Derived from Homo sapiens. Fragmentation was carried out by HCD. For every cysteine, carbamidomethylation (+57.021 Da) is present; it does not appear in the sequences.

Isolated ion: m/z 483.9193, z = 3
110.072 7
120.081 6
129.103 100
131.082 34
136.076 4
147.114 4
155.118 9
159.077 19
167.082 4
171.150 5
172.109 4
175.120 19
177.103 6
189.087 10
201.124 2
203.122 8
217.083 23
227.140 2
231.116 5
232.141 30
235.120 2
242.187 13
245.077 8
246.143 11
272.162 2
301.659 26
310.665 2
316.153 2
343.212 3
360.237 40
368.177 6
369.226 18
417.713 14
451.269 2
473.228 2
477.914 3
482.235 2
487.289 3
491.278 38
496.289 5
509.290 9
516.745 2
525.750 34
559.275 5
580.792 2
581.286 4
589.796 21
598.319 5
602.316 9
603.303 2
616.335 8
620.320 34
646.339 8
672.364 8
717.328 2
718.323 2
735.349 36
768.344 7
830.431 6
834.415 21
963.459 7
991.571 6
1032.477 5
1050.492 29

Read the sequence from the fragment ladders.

Converting the precursor at m/z 483.9193 (3+) to neutral mass gives 1448.736 Da.

Start at 19.018 (water plus a proton) and follow the y series from the C-terminus:
y1 175.120: +156.102 = R
y2 232.141: +57.021 = G
y3 360.237: +128.096 = K
y4 491.278: +131.041 = M
y5 620.320: +129.042 = E
y6 735.349: +115.029 = D
y7 834.415: +99.066 = V
y8 963.459: +129.044 = E
y9 1050.492: +87.033 = S
MH+ minus the last y ion: 399.25 = an unassigned stretch

The b ladder begins at 1.007 (a proton) and is read from the N-terminus:
b2 159.077: +158.070 = a mass that would fit A + S, or G + T
b3 272.162: +113.085 = L/I
b5 487.289: +215.127 = a mass that would fit K + S
b6 616.335: +129.046 = E
b8 830.431: +214.096 = a mass that would fit D + V

Between the cleavages of b 272.162 and y 1050.492, by the precursor mass: 128.10 = K

These singly charged ions give only part of the sequence: [gap 158.070]LKSEVDEMKGR. L stands for leucine or isoleucine, which have the same mass.

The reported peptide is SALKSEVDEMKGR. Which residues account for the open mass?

SA accounts for the 158.070 gap (calc. 158.069).
The whole peptide comes to 1448.729 Da, against 1448.736 measured.

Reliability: firm, 99%
Peak assignments: [(131.082, "a2"), (159.077, "b2"), (172.109, "y3-NH3²⁺"), (175.120, "y1"), (189.087, "internal-SE-CO"), (217.083, "internal-SE"), (232.141, "y2"), (242.187, "internal-LK"), (245.077, "internal-DE"), (246.143, "y4²⁺"), (272.162, "b3"), (301.659, "y5-H2O²⁺"), (310.665, "y5²⁺"), (316.153, "internal-SEV"), (343.212, "y3-NH3"), (360.237, "y3"), (368.177, "y6²⁺"), (417.713, "y7²⁺"), (473.228, "y8-H2O²⁺"), (477.914, "p-H2O³⁺"), (482.235, "y8²⁺"), (487.289, "b5"), (491.278, "y4"), (516.745, "y9-H2O²⁺"), (525.750, "y9²⁺"), (580.792, "y10-H2O²⁺"), (581.286, "y10-NH3²⁺"), (589.796, "y10²⁺"), (598.319, "b6-H2O"), (602.316, "y5-H2O"), (616.335, "b6"), (620.320, "y5"), (646.339, "y11²⁺"), (718.323, "y6-NH3"), (735.349, "y6"), (830.431, "b8"), (834.415, "y7"), (963.459, "y8"), (1032.477, "y9-H2O"), (1050.492, "y9")]